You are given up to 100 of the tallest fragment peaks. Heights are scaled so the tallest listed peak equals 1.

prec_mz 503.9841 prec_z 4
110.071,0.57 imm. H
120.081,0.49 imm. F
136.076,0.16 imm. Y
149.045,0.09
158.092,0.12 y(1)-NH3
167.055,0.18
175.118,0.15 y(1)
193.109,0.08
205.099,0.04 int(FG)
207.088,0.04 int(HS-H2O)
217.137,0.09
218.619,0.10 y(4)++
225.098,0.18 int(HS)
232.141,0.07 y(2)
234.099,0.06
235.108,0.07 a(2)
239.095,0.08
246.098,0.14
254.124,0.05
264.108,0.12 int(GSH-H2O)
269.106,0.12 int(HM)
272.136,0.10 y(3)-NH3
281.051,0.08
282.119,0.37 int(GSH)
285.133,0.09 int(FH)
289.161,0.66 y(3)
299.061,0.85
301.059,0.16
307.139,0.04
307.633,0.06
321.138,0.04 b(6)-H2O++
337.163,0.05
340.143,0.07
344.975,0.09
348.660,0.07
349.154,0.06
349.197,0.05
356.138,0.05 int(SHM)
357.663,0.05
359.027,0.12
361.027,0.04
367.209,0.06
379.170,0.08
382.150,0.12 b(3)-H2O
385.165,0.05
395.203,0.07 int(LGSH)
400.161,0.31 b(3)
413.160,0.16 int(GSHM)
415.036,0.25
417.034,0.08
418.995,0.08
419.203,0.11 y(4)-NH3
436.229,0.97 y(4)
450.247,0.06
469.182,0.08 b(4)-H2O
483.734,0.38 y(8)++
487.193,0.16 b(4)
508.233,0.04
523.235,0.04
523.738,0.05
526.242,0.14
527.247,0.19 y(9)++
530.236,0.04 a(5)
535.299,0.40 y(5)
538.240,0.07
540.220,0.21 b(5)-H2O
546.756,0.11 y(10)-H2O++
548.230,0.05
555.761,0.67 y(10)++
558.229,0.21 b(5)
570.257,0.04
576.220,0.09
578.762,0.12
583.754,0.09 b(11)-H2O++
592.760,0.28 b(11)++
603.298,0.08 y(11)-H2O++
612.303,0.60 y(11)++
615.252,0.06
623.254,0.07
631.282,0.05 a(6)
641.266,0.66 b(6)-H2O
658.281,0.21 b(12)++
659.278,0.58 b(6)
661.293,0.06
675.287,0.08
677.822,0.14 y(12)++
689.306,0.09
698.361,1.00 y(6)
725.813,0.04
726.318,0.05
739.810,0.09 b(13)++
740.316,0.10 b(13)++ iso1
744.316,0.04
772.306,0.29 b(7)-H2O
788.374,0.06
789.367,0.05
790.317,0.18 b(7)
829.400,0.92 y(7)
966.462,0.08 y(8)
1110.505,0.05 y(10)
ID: DFHSATMLGSHMYVFGGR (confidence 99%)
Modifications: none; Explained intensity: 75%; Bond coverage: 15 of 17; Protein: Kelch domain-containing protein 3 (KLHDC3, Q9BQ90); Residues: 181-198

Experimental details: Origin (species): Homo sapiens. The proteins underwent trypsin digestion. The technique used to fragment the peptides was HCD.